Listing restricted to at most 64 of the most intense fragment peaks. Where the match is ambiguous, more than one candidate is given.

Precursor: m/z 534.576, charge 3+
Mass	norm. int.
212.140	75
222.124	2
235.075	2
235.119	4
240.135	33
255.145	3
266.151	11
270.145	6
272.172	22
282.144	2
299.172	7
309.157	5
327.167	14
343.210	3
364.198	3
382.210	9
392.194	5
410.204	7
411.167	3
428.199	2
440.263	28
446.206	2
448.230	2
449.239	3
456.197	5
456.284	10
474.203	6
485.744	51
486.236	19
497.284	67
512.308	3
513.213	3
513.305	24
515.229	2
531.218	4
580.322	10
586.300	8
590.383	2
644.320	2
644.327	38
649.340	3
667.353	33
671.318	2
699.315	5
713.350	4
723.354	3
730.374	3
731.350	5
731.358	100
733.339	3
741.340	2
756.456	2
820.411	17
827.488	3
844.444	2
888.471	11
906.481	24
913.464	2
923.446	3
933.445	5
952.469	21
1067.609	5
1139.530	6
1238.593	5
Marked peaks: y3 at 449.239; y4 at 586.300; y5 at 723.354; y6 at 820.411; y9 at 1139.530; y10 at 1238.593; b3-H3PO4 at 266.151
Best hit: S[+79.9663]PVVGFDPHHHMR[+6.0201]
Match probability: 0.80

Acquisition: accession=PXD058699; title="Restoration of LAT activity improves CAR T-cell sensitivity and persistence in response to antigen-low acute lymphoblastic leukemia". organism=Homo sapiens. Digested with trypsin. Tandem mass spectra were obtained on Q Exactive HF-X. Peaks come from MaxQuant's processed lists, in which most multiply charged fragments are given as 1+.